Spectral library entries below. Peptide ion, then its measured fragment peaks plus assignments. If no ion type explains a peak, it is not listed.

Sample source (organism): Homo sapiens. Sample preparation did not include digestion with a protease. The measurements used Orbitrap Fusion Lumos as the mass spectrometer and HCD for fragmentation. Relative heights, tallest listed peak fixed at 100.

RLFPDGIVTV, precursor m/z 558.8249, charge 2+
118.086	10	y1+
120.081	15	imm F
201.123	27	y2-H2O+
219.134	59	y2+
300.192	6	y3-H2O+
318.203	4	y3+
343.685	3	b6++
417.261	8	b3+
491.279	2	b9-H2O++
500.285	9	b9++
549.819	5	prec-H2O++
629.341	14	b5+
686.362	45	b6+
771.451	28	a7+
799.447	100	b7+
870.520	45	a8+
898.515	76	b8+
971.568	3	a9+
981.550	9	b9-H2O+
999.563	11	b9+
Confidence: 99%

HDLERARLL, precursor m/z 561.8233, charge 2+
110.071	25	imm H
229.118	4	int. DL
253.093	17	b2+
379.238	8	y6++
435.780	100	y7++
439.733	18	b7++
472.325	4	y4+
487.763	5	b8-NH3++
493.293	8	y8++
495.217	6	b4+
496.276	5	b8++
552.822	11	prec-H2O++
553.311	83	prec-NH3++
628.424	9	y5+
740.438	5	y6-NH3+
853.526	12	y7-NH3+
968.555	18	y8-NH3+
Confidence: 99%

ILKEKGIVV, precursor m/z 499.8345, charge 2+
118.086	14	y1+
171.113	3	int. GI
199.180	73	a2+
217.155	31	y2+
227.175	26	b2+
240.134	6	int. KE-H2O
242.186	5	int. LK
258.144	4	int. KE
378.237	6	y7-NH3++
386.239	8	int. KEK
386.750	22	y7++
391.760	8	b7++
428.250	7	int. EKGI
441.294	24	b8++
443.291	29	y8++
484.312	4	b4+
490.828	3	prec-H2O++
515.355	9	y5+
612.408	4	b5+
644.399	19	y6+
669.431	18	b6+
754.486	3	y7-H2O+
772.493	100	y7+
782.514	27	b7+
881.583	14	b8+
885.576	34	y8+
Confidence: 99%